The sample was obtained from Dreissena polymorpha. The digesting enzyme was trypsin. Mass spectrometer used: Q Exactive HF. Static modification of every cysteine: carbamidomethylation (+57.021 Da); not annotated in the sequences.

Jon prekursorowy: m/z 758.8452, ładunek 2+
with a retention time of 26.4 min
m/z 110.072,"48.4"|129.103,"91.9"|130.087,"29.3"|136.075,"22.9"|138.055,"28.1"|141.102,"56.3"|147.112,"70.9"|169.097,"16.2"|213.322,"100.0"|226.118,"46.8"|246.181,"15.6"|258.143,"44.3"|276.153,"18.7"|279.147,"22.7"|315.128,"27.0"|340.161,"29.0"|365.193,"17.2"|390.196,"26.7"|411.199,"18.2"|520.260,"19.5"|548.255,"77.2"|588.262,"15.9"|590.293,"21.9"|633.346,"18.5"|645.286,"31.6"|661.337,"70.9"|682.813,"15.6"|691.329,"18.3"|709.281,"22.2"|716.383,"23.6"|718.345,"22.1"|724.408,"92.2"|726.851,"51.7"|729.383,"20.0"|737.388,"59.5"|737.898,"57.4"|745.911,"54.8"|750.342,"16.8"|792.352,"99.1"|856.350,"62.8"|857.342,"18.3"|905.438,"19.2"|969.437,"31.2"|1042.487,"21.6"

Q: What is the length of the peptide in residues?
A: It contains 13 residues.

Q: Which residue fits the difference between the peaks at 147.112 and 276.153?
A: Measured gap 129.041 versus residue mass 129.043: a match to glutamate (E).

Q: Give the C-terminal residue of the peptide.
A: That is lysine (K).

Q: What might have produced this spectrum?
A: APQNHIFGM[Oxidation]DNEK, very strong, 99%

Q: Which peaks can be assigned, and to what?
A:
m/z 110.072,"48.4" [immonium H]|129.103,"91.9" [y1-H2O]|130.087,"29.3" [y1-NH3]|136.075,"22.9" [none]|138.055,"28.1" [none]|141.102,"56.3" [a2]|147.112,"70.9" [y1]|169.097,"16.2" [b2]|213.322,"100.0" [none]|226.118,"46.8" [none]|246.181,"15.6" [none]|258.143,"44.3" [y2-H2O]|276.153,"18.7" [y2]|279.147,"22.7" [b3-H2O]|315.128,"27.0" [none]|340.161,"29.0" [PQN internal]|365.193,"17.2" [NHI internal]|390.196,"26.7" [y3]|411.199,"18.2" [b4]|520.260,"19.5" [a5]|548.255,"77.2" [b5]|588.262,"15.9" [y5-CH4SO]|590.293,"21.9" [none]|633.346,"18.5" [a6]|645.286,"31.6" [y6-CH4SO]|661.337,"70.9" [b6]|682.813,"15.6" [none]|691.329,"18.3" [none]|709.281,"22.2" [y6]|716.383,"23.6" [none]|718.345,"22.1" [none]|724.408,"92.2" [none]|726.851,"51.7" [parent-CH4SO^2]|729.383,"20.0" [none]|737.388,"59.5" [none]|737.898,"57.4" [none]|745.911,"54.8" [none]|750.342,"16.8" [parent-NH3^2]|792.352,"99.1" [y7-CH4SO]|856.350,"62.8" [y7]|857.342,"18.3" [none]|905.438,"19.2" [y8-CH4SO]|969.437,"31.2" [y8]|1042.487,"21.6" [y9-CH4SO]

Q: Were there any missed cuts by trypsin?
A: Count: 0.